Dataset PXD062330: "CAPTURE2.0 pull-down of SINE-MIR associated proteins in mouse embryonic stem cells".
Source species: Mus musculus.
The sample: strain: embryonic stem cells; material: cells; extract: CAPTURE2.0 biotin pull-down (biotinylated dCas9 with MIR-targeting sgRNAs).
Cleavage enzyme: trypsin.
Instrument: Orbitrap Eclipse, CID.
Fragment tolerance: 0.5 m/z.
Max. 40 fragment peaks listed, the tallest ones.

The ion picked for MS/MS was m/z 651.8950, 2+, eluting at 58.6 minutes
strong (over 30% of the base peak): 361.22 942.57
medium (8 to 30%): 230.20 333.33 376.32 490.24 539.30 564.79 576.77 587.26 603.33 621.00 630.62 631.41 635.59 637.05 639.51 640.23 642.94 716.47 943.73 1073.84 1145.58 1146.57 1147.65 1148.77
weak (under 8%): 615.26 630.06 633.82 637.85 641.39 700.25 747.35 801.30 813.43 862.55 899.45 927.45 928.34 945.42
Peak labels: 376.32: y1, 490.24: y2, 603.33: y3, 716.47: y4, 942.57: y6, 361.22: b1, 587.26: b3, 700.25: b4, 813.43: b5, 927.45: b6, 333.33: a1, 899.45: a6, 642.94: precursor-18^2, 943.73: y6+i
Top hit: [TMT6plex]-MPELLNK[TMT6plex] (98%)
Modifications: a TMT 6/10/11-plex tag on the N-terminus and a TMT 6/10/11-plex tag on K7
Chemical formula: C53[13C]8H105N11[15N]2O15S
Calculated monoisotopic mass: 1301.7783 Da
Backbone bonds with an ion: 5 of 6
Protein match: Bromodomain adjacent to zinc finger domain protein 2A (Baz2a, Q91YE5)
Position in protein: 673-679
Measured neutral mass: 1301.775 Da
Residues whose order the peaks leave open: P2-E3